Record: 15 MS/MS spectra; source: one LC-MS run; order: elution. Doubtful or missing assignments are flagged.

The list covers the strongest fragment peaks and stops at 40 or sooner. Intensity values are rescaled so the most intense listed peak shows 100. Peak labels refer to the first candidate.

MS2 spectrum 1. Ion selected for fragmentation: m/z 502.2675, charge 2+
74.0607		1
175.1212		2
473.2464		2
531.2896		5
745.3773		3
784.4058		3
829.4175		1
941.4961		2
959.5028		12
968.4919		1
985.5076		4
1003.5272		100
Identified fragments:
| m/z | ion |
|---|---|
| 175.1212 | y1 |
| 531.2896 | y5 |
| 473.2464 | b4 |
| 829.4175 | b8 |
| 784.4058 | y7-NH3 |
| 74.0607 | a1 |
| 1003.5272 | p |
Likeliest peptide: TTNRPGTTR (90%)
Intensity explained: 84%; Bond coverage: 2 of 8; Protein: CD99 antigen-like protein 2 (CD99L2, Q8TCZ2); Taxon: Homo sapiens

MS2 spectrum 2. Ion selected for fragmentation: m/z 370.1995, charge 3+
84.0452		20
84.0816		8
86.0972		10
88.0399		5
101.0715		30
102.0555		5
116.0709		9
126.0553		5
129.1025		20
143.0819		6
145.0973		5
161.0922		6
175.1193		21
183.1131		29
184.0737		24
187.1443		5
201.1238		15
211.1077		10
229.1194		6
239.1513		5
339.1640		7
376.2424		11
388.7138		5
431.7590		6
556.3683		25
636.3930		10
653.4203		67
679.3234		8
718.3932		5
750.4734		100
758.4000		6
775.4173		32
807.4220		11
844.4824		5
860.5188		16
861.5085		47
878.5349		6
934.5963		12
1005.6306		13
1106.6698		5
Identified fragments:
| m/z | ion |
|---|---|
| 679.3234 | y6 |
| 807.4220 | y7 |
| 129.1025 | y1-H2O |
| 161.0922 | a2 |
| 84.0452 | imm. Q-NH3 |
| 84.0816 | imm. K-NH3 |
| 86.0972 | imm. L/I |
| 88.0399 | imm. D |
| 101.0715 | imm. Q |
Likeliest peptide: STIKDSTTQK (60%) / other (40%)

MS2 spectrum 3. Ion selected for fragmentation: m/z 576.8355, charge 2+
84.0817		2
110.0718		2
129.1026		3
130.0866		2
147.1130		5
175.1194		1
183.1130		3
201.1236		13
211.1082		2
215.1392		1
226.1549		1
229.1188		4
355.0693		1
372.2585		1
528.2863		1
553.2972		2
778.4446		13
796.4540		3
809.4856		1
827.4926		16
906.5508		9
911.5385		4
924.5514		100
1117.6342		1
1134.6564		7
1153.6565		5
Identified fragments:
| m/z | ion |
|---|---|
| 147.1130 | y1 |
| 372.2585 | y3 |
| 827.4926 | y7 |
| 924.5514 | y8 |
| 229.1188 | b2 |
| 129.1026 | y1-H2O |
| 130.0866 | y1-NH3 |
| 809.4856 | y7-H2O |
| 906.5508 | y8-H2O |
| 211.1082 | b2-H2O |
| 201.1236 | a2 |
| 226.1549 | int PK |
| 553.2972 | int PPKET |
| 84.0817 | imm. K-NH3 |
Likeliest peptide: EVPPKETPKK (90%)
Intensity explained: 79%; Bond coverage: 4 of 9; Protein: MARCKS-related protein (MARCKSL1, P49006); Taxon: Homo sapiens

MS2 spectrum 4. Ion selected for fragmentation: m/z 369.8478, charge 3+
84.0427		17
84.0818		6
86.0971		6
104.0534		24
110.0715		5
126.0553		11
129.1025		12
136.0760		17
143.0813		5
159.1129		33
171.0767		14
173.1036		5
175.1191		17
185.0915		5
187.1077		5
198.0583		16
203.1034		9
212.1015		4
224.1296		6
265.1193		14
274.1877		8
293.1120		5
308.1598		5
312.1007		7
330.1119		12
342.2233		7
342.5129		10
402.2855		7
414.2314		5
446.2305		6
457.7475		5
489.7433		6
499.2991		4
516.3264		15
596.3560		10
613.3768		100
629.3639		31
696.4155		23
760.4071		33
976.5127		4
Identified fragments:
| m/z | ion |
|---|---|
| 175.1191 | y1 |
| 274.1877 | y2 |
| 402.2855 | y3 |
| 516.3264 | y4 |
| 613.3768 | y5 |
| 760.4071 | y6 |
| 446.2305 | y7^2 |
| 489.7433 | y8^2 |
| 499.2991 | y4-NH3 |
| 596.3560 | y5-NH3 |
| 696.4155 | y6-CH4SO |
| 414.2314 | y7-CH4SO^2 |
| 457.7475 | y8-CH4SO^2 |
| 330.1119 | b3-H2O |
| 212.1015 | int PN |
| 84.0818 | imm. K-NH3 |
| 104.0534 | imm. M |
Likeliest peptide: ESMM[Oxidation]PNKVR (98%)
Intensity explained: 54%; Bond coverage: 8 of 8; Protein: Double-stranded RNA-specific adenosine deaminase (ADAR, P55265); Taxon: Homo sapiens

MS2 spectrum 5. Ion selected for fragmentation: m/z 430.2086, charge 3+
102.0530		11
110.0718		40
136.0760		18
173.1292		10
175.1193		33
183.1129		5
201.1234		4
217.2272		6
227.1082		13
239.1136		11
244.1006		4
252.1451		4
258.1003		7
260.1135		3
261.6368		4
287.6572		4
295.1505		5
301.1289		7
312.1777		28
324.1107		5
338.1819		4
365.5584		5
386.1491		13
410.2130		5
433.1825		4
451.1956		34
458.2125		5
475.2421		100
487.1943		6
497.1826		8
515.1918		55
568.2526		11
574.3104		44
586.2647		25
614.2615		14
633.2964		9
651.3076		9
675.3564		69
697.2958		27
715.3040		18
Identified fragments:
| m/z | ion |
|---|---|
| 175.1193 | y1 |
| 312.1777 | y2 |
| 475.2421 | y3 |
| 574.3104 | y4 |
| 287.6572 | y4^2 |
| 675.3564 | y5 |
| 338.1819 | y5^2 |
| 239.1136 | b2 |
| 386.1491 | b3 |
| 515.1918 | b4 |
| 258.1003 | b4^2 |
| 614.2615 | b5 |
| 715.3040 | b6 |
| 295.1505 | y2-NH3 |
| 458.2125 | y3-NH3 |
| 451.1956 | b4-CH4SO |
| 497.1826 | b4-H2O |
| 651.3076 | b6-CH4SO |
| 697.2958 | b6-H2O |
| 487.1943 | a4 |
| 586.2647 | a5 |
| 173.1292 | int VT-CO |
| 183.1129 | int VT-H2O |
| 201.1234 | int VT |
| 301.1289 | int YH |
| 110.0718 | imm. H |
| 136.0760 | imm. Y |
Likeliest peptide: HTM[Oxidation]EVTVYHR (99%)
Intensity explained: 88%; Bond coverage: 8 of 9; Protein: Melanocyte protein PMEL (PMEL, P40967); Taxon: Homo sapiens

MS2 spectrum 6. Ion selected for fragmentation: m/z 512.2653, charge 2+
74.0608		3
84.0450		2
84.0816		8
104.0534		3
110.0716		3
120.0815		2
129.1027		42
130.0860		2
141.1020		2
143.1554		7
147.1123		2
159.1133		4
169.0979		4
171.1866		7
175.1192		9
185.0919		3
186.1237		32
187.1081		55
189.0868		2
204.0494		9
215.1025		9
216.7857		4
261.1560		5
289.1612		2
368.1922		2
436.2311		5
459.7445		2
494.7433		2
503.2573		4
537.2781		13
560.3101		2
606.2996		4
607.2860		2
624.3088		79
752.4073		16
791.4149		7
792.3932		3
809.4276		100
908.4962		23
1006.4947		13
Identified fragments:
| m/z | ion |
|---|---|
| 175.1192 | y1 |
| 289.1612 | y2 |
| 436.2311 | y3 |
| 537.2781 | y4 |
| 624.3088 | y5 |
| 752.4073 | y6 |
| 809.4276 | y7 |
| 908.4962 | y8 |
| 215.1025 | b2 |
| 368.1922 | b7^2 |
| 606.2996 | y5-H2O |
| 607.2860 | y5-NH3 |
| 791.4149 | y7-H2O |
| 792.3932 | y7-NH3 |
| 187.1081 | a2 |
| 503.2573 | p-H2O^2 |
| 186.1237 | int GK |
| 189.0868 | int ST |
| 74.0608 | imm. T |
| 84.0816 | imm. K-NH3 |
| 120.0815 | imm. F |
Likeliest peptide: DVGKSTFNR (99%)
Intensity explained: 76%; Bond coverage: 8 of 8; Protein: Polynucleotide 5'-hydroxyl-kinase NOL9 (NOL9, Q5SY16); Taxon: Homo sapiens

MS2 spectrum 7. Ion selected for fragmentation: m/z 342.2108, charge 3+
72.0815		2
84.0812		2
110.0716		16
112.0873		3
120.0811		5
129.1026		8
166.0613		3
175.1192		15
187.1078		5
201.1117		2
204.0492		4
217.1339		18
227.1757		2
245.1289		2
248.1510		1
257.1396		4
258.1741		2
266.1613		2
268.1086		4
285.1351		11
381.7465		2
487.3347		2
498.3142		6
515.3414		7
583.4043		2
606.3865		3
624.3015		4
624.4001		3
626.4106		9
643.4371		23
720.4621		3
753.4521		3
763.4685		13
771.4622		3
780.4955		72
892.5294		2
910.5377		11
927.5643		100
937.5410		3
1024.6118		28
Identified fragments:
| m/z | ion |
|---|---|
| 175.1192 | y1 |
| 515.3414 | y4 |
| 258.1741 | y4^2 |
| 643.4371 | y5 |
| 780.4955 | y6 |
| 927.5643 | y7 |
| 245.1289 | b2 |
| 498.3142 | y4-NH3 |
| 626.4106 | y5-NH3 |
| 763.4685 | y6-NH3 |
| 910.5377 | y7-NH3 |
| 217.1339 | a2 |
| 1024.6118 | p |
| 257.1396 | int FH-CO |
| 266.1613 | int HK |
| 285.1351 | int FH |
| 84.0812 | imm. K-NH3 |
| 110.0716 | imm. H |
| 112.0873 | imm. R-NH3 |
| 120.0811 | imm. F |
Likeliest peptide: PFHKAIRR (99%)
Intensity explained: 85%; Bond coverage: 5 of 7; Protein: Large ribosomal subunit protein eL15 (RPL15, P61313); Taxon: Homo sapiens

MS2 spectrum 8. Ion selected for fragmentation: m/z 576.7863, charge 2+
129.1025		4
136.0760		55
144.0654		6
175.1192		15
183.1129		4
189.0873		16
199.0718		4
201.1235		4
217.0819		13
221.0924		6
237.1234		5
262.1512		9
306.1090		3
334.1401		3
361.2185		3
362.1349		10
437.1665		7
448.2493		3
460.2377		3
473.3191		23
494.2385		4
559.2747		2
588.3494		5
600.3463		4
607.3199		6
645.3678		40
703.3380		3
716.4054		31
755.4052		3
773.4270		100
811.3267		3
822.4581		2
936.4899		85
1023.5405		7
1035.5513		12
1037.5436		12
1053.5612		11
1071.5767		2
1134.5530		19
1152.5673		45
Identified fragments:
| m/z | ion |
|---|---|
| 175.1192 | y1 |
| 473.3191 | y4 |
| 588.3494 | y5 |
| 645.3678 | y6 |
| 716.4054 | y7 |
| 773.4270 | y8 |
| 936.4899 | y9 |
| 1037.5436 | y10 |
| 217.0819 | b2 |
| 437.1665 | b4 |
| 460.2377 | y9-NH3^2 |
| 199.0718 | b2-H2O |
| 362.1349 | b3-H2O |
| 189.0873 | a2 |
| 1152.5673 | p |
| 221.0924 | int YG |
| 136.0760 | imm. Y |
Likeliest peptide: DTYGAGDGLKR (99%)
Intensity explained: 79%; Bond coverage: 8 of 10; Protein: IQ motif and SEC7 domain-containing protein 2 (IQSEC2, Q5JU85); Taxon: Homo sapiens

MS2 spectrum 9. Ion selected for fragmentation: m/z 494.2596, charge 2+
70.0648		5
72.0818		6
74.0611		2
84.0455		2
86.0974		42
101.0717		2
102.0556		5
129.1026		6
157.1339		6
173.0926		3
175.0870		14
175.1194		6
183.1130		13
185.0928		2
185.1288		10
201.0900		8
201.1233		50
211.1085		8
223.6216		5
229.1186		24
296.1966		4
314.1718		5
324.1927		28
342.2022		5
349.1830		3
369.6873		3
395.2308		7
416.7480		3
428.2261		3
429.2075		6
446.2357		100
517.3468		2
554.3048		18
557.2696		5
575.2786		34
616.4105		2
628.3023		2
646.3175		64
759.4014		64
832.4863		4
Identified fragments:
| m/z | ion |
|---|---|
| 175.1194 | y1 |
| 349.1830 | y3 |
| 446.2357 | y4 |
| 223.6216 | y4^2 |
| 575.2786 | y5 |
| 646.3175 | y6 |
| 759.4014 | y7 |
| 229.1186 | b2 |
| 342.2022 | b3 |
| 428.2261 | y4-H2O |
| 429.2075 | y4-NH3 |
| 557.2696 | y5-H2O |
| 628.3023 | y6-H2O |
| 211.1085 | b2-H2O |
| 324.1927 | b3-H2O |
| 395.2308 | b4-H2O |
| 102.0556 | a1 |
| 201.1233 | a2 |
| 157.1339 | int LA-CO |
| 185.0928 | int PS |
| 185.1288 | int LA |
| 314.1718 | int LAE |
| 70.0648 | imm. P |
| 72.0818 | imm. V |
| 84.0455 | imm. E-H2O |
| 86.0974 | imm. L/I |
Likeliest peptide: EVLAEPSSR (99%)
Intensity explained: 85%; Bond coverage: 6 of 8; Protein: Pleckstrin homology-like domain family B member 3 (PHLDB3, Q6NSJ2); Taxon: Homo sapiens

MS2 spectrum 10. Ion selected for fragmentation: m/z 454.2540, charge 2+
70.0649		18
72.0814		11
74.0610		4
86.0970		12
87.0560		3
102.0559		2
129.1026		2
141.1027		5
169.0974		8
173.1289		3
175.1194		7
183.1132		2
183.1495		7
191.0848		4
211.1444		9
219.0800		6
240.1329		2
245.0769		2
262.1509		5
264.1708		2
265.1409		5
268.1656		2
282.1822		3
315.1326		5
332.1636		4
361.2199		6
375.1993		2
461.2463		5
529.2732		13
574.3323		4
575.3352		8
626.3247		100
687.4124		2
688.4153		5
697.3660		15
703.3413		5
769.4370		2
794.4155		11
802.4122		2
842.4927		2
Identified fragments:
| m/z | ion |
|---|---|
| 175.1194 | y1 |
| 529.2732 | y5 |
| 265.1409 | y5^2 |
| 626.3247 | y6 |
| 697.3660 | y7 |
| 794.4155 | y8 |
| 211.1444 | b2 |
| 282.1822 | b3 |
| 264.1708 | b3-H2O |
| 361.2199 | b4-H2O |
| 183.1495 | a2 |
| 141.1027 | int PA-CO |
| 169.0974 | int PA |
| 240.1329 | int PAA |
| 70.0649 | imm. P |
| 86.0970 | imm. L/I |
Likeliest peptide: LPAPPAADR (98%)
Intensity explained: 72%; Bond coverage: 5 of 8; Protein: Coiled-coil domain-containing protein 57 (CCDC57, Q2TAC2); Taxon: Homo sapiens

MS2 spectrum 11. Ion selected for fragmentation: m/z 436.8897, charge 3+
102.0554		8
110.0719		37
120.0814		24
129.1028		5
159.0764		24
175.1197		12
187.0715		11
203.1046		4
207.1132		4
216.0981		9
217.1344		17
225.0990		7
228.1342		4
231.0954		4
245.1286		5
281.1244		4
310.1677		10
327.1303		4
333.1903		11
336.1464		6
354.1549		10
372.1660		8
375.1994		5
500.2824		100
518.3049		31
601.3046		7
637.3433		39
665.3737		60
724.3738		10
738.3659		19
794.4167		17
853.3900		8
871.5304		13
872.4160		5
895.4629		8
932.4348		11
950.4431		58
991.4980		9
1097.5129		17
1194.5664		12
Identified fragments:
| m/z | ion |
|---|---|
| 175.1197 | y1 |
| 518.3049 | y4 |
| 665.3737 | y5 |
| 333.1903 | y5^2 |
| 794.4167 | y6 |
| 895.4629 | y7 |
| 187.0715 | b2 |
| 991.4980 | y8-H2O |
| 159.0764 | a2 |
| 102.0554 | imm. E |
| 120.0814 | imm. F |
Likeliest peptide: DAINTEFKNTR (99%)
Intensity explained: 33%; Bond coverage: 6 of 10; Protein: Vimentin (VIM, P08670); Taxon: Homo sapiens

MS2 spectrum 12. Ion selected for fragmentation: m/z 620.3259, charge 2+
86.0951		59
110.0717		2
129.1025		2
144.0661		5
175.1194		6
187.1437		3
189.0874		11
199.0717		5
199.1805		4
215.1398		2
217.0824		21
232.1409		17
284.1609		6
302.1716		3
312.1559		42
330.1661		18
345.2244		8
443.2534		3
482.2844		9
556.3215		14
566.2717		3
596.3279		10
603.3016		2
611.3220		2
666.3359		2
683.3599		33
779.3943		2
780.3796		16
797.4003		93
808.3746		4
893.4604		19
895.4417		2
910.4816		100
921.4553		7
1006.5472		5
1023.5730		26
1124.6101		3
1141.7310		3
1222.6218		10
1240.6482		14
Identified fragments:
| m/z | ion |
|---|---|
| 175.1194 | y1 |
| 232.1409 | y2 |
| 345.2244 | y3 |
| 482.2844 | y4 |
| 596.3279 | y5 |
| 683.3599 | y6 |
| 797.4003 | y7 |
| 910.4816 | y8 |
| 1023.5730 | y9 |
| 1124.6101 | y10 |
| 217.0824 | b2 |
| 330.1661 | b3 |
| 443.2534 | b4 |
| 666.3359 | y6-NH3 |
| 779.3943 | y7-H2O |
| 780.3796 | y7-NH3 |
| 893.4604 | y8-NH3 |
| 1006.5472 | y9-NH3 |
| 199.0717 | b2-H2O |
| 312.1559 | b3-H2O |
| 189.0874 | a2 |
| 302.1716 | a3 |
| 611.3220 | p-H2O^2 |
| 187.1437 | int TI-CO |
| 215.1398 | int TI |
| 86.0951 | imm. L/I |
| 110.0717 | imm. H |
Likeliest peptide: DTILNSNHIGR (99%)
Intensity explained: 87%; Bond coverage: 10 of 10; Protein: Large ribosomal subunit protein uL2m (MRPL2, Q5T653); Taxon: Homo sapiens

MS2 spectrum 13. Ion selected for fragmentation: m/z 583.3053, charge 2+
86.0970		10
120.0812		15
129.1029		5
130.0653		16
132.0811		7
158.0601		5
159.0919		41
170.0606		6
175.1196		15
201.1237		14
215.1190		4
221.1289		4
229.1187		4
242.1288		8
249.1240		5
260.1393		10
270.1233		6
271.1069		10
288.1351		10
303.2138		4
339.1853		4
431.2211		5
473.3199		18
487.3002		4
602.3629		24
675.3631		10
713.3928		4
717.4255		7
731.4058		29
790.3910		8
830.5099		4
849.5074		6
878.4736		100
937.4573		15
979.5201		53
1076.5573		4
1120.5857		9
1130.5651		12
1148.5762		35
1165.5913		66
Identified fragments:
| m/z | ion |
|---|---|
| 175.1196 | y1 |
| 303.2138 | y2 |
| 473.3199 | y4 |
| 602.3629 | y5 |
| 731.4058 | y6 |
| 878.4736 | y7 |
| 979.5201 | y8 |
| 288.1351 | b2 |
| 713.3928 | y6-H2O |
| 270.1233 | b2-H2O |
| 260.1393 | a2 |
| 221.1289 | int TF-CO |
| 249.1240 | int TF |
| 86.0970 | imm. L/I |
| 120.0812 | imm. F |
| 159.0919 | imm. W |
Likeliest peptide: WTFEEGIKR (99%)
Intensity explained: 57%; Bond coverage: 7 of 8; Protein: Pre-mRNA-processing factor 39 (PRPF39, Q86UA1); Taxon: Homo sapiens

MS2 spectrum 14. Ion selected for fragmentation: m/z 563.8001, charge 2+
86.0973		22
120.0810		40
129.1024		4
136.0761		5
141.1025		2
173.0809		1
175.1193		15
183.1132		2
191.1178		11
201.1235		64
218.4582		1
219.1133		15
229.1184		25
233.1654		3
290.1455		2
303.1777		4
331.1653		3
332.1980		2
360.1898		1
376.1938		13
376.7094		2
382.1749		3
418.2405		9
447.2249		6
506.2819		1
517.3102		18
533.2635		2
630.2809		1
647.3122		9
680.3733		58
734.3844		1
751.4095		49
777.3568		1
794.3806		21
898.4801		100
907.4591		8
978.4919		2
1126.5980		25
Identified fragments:
| m/z | ion |
|---|---|
| 175.1193 | y1 |
| 290.1455 | y2 |
| 418.2405 | y3 |
| 517.3102 | y4 |
| 680.3733 | y5 |
| 751.4095 | y6 |
| 898.4801 | y7 |
| 506.2819 | y8^2 |
| 229.1184 | b2 |
| 447.2249 | b4 |
| 734.3844 | y6-NH3 |
| 201.1235 | a2 |
| 1126.5980 | p |
| 382.1749 | int FAY |
| 86.0973 | imm. L/I |
| 120.0810 | imm. F |
| 136.0761 | imm. Y |
Likeliest peptide: DIFAYVKDR (99%)
Intensity explained: 80%; Bond coverage: 8 of 8; Protein: Bromodomain adjacent to zinc finger domain protein 1A (BAZ1A, Q9NRL2); Taxon: Homo sapiens
Probable co-eluting peptide: FAIFNTEQR, charge 2, m/z 563.29; its peaks: b2 219.1133, y2 303.1777, b3 332.1980, y5 647.3122, y6 794.3806, y7 907.4591

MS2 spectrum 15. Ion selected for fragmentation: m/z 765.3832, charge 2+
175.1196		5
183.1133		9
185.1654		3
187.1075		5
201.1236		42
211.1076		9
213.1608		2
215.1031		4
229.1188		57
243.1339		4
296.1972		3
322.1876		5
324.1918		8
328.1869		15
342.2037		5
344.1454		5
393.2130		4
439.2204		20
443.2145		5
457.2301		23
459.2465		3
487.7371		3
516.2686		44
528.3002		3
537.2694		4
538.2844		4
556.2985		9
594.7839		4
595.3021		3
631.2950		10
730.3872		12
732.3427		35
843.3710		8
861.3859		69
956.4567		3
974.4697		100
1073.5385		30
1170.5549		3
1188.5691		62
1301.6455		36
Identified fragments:
| m/z | ion |
|---|---|
| 175.1196 | y1 |
| 322.1876 | y2 |
| 459.2465 | y3 |
| 516.2686 | y4 |
| 631.2950 | y5 |
| 732.3427 | y6 |
| 861.3859 | y7 |
| 974.4697 | y8 |
| 487.7371 | y8^2 |
| 1073.5385 | y9 |
| 537.2694 | y9^2 |
| 1188.5691 | y10 |
| 594.7839 | y10^2 |
| 1301.6455 | y11 |
| 229.1188 | b2 |
| 342.2037 | b3 |
| 457.2301 | b4 |
| 556.2985 | b5 |
| 843.3710 | y7-H2O |
| 956.4567 | y8-H2O |
| 1170.5549 | y10-H2O |
| 211.1076 | b2-H2O |
| 324.1918 | b3-H2O |
| 439.2204 | b4-H2O |
| 538.2844 | b5-H2O |
| 201.1236 | a2 |
| 528.3002 | a5 |
| 185.1654 | int VI-CO |
| 187.1075 | int DV-CO |
| 213.1608 | int VI |
| 215.1031 | int DV |
| 243.1339 | int LE |
| 328.1869 | int VID |
Likeliest peptide: EVIDVLETDGHFR (99%)
Intensity explained: 94%; Bond coverage: 11 of 12; Protein: Nucleobindin-1 (NUCB1, Q02818); Taxon: Homo sapiens

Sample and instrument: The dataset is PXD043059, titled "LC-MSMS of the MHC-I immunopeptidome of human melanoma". The sample was taken from Homo sapiens. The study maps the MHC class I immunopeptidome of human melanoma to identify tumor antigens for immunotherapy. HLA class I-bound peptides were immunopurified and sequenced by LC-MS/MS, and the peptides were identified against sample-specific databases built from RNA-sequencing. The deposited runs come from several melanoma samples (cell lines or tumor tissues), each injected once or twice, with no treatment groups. Experimental condition: extract: MHC class I immunoprecipitated peptides. Digestion enzyme: none used. Source instrument: orbitrap.